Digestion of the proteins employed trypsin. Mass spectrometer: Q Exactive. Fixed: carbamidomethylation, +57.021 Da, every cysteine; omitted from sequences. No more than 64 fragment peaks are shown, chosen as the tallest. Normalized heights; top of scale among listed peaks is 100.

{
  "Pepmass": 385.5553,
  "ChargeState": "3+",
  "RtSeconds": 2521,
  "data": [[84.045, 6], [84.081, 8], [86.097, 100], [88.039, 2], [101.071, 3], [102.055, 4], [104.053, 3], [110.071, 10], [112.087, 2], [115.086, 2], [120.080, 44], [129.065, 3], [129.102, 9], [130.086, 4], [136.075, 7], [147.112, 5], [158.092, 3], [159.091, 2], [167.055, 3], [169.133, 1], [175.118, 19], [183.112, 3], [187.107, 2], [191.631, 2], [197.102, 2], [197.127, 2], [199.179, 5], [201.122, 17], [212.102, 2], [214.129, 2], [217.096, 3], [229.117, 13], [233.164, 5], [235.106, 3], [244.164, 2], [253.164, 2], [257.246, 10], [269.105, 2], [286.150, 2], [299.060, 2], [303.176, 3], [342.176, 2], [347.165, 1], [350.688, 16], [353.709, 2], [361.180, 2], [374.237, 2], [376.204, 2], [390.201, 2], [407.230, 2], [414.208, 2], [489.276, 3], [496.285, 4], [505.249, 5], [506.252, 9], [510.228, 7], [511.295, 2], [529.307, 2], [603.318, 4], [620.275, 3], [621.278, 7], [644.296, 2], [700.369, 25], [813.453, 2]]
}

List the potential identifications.
IDIIPNKADR
Estimated probability: 0.99

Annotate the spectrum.
| m/z | ion |
|---|---|
| 175.118 | y1 |
| 361.180 | y3 |
| 489.276 | y4 |
| 603.318 | y5 |
| 700.369 | y6 |
| 350.688 | y6++ |
| 813.453 | y7 |
| 407.230 | y7++ |
| 229.117 | b2 |
| 158.092 | y1-NH3 |
| 342.176 | y6-NH3++ |
| 201.122 | a2 |
| 212.102 | int PN |
| 84.081 | immonium K-NH3 |
| 86.097 | immonium L/I |
| 88.039 | immonium D |
| 112.087 | immonium R-NH3 |